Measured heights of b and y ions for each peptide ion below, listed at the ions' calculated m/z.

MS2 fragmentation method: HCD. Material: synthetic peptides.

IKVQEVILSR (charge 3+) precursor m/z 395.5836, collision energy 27
175.119 Th, 128 y1
188.121 Th, 24 y3 2+
235.160 Th, 4 b4 2+
242.186 Th, 38 b2
244.663 Th, 51 y4 2+
262.151 Th, 271 y2
294.197 Th, 3 y5 2+
299.682 Th, 45 b5 2+
341.255 Th, 23 b3
349.216 Th, 16 b6 2+
375.235 Th, 1000 y3
422.748 Th, 4 y7 2+
469.313 Th, 42 b4
472.282 Th, 7 y8 2+
488.319 Th, 947 y4
536.330 Th, 140 y9 2+
587.388 Th, 111 y5
598.356 Th, 219 b5
697.424 Th, 157 b6
716.430 Th, 48 y6
810.508 Th, 18 b7
844.489 Th, 31 y7
943.557 Th, 15 y8

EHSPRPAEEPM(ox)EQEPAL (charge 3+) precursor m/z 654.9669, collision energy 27
132.102 Th, 83 y1
203.139 Th, 68 y2
267.109 Th, 130 b2
300.192 Th, 858 y3
354.141 Th, 52 b3
429.234 Th, 33 y4
517.239 Th, 32 b9 2+
565.765 Th, 29 b10 2+
607.295 Th, 30 b5
639.283 Th, 138 b11 2+
703.804 Th, 184 b12 2+
767.833 Th, 273 b13 2+
775.385 Th, 15 b7
832.354 Th, 1000 b14 2+
833.371 Th, 320 y7
880.881 Th, 17 b15 2+
904.427 Th, 38 b8
916.399 Th, 144 b16 2+
1033.470 Th, 139 b9
1277.558 Th, 20 b11
1406.600 Th, 14 b12

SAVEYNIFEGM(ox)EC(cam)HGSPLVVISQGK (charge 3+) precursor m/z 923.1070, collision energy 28
147.113 Th, 56 y1
159.076 Th, 342 b2
204.134 Th, 124 y2
258.145 Th, 551 b3
332.193 Th, 81 y3
387.187 Th, 448 b4
419.225 Th, 447 y4
532.309 Th, 254 y5
550.251 Th, 87 b5
631.377 Th, 213 y6
664.294 Th, 112 b6
691.366 Th, 63 y13 2+
730.446 Th, 75 y7
755.888 Th, 32 y14 2+
777.378 Th, 186 b7
829.405 Th, 39 y15 2+
857.916 Th, 456 y16 2+
922.438 Th, 323 y17 2+
924.446 Th, 110 b8
940.583 Th, 156 y9
995.972 Th, 1000 y18 2+
1052.514 Th, 388 y19 2+
1109.535 Th, 414 y20 2+
1110.510 Th, 301 b10
1191.067 Th, 385 y21 2+
1221.695 Th, 42 y12
1255.588 Th, 310 y22 2+
1305.122 Th, 49 y23 2+

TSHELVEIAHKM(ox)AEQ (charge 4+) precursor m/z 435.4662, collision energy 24
147.076 Th, 292 y1
163.577 Th, 7 b3 2+
189.087 Th, 16 b2
228.098 Th, 26 b4 2+
276.119 Th, 9 y2
284.640 Th, 67 b5 2+
326.146 Th, 60 b3
334.174 Th, 40 b6 2+
347.156 Th, 4 y3
380.176 Th, 71 y6 2+
391.197 Th, 53 y10 3+
398.695 Th, 19 b7 2+
415.695 Th, 112 y7 2+
428.892 Th, 14 y11 3+
455.188 Th, 156 b4
472.237 Th, 208 y8 2+
488.582 Th, 19 b13 3+
494.192 Th, 7 y4
517.593 Th, 98 y13 3+
531.596 Th, 79 b14 3+
536.758 Th, 808 y9 2+
546.603 Th, 1000 y14 3+
559.285 Th, 13 b10 2+
568.273 Th, 378 b5
586.292 Th, 323 y10 2+
622.286 Th, 48 y5
642.834 Th, 41 y11 2+
667.341 Th, 45 b6
707.356 Th, 55 y12 2+
759.345 Th, 35 y6
796.384 Th, 25 b7
830.383 Th, 39 y7